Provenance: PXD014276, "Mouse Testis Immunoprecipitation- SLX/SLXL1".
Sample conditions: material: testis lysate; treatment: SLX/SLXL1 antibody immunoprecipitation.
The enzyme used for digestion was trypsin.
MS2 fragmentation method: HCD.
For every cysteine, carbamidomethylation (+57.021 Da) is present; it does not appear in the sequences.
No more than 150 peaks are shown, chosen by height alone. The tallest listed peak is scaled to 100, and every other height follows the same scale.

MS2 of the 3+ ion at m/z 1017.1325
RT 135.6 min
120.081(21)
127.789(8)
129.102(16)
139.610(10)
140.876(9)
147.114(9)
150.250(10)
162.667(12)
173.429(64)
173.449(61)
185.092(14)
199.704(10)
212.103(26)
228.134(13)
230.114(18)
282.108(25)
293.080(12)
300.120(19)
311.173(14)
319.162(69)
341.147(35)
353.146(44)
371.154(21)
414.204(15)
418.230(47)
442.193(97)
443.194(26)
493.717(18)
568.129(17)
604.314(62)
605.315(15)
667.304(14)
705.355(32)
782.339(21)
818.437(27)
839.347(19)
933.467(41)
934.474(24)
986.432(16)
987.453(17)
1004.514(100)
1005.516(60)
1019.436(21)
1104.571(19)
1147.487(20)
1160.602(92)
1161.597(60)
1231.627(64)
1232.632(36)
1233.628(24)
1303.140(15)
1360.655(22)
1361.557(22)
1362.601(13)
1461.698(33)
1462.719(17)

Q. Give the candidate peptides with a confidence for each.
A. DPSAAPNEGFCSAGVQTEAGVADLTWVGDK (secure)

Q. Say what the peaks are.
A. 120.081 -> immonium F; 129.102 -> y1-H2O; 147.114 -> y1; 185.092 -> a2; 212.103 -> int PN; 228.134 -> int VQ; 230.114 -> int QT; 282.108 -> b3-H2O; 300.120 -> b3; 319.162 -> y3; 341.147 -> int PNE; 353.146 -> b4-H2O; 371.154 -> b4; 418.230 -> y4; 442.193 -> b5; 443.194 -> b5 M+1; 604.314 -> y5; 605.315 -> y5 M+1; 705.355 -> y6; 782.339 -> b8; 818.437 -> y7; 839.347 -> b9; 933.467 -> y8; 934.474 -> y8 M+1; 986.432 -> b10; 1004.514 -> y9; 1005.516 -> y9 M+1; 1160.602 -> y11; 1161.597 -> y11 M+1; 1231.627 -> y12; 1232.632 -> y12 M+1; 1233.628 -> y12 M+2; 1360.655 -> y13; 1361.557 -> b14; 1461.698 -> y14

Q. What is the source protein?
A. Methylosome protein WDR77 (Wdr77, Q99J09), residues 63 to 92.

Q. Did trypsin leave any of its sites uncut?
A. The peptide contains none.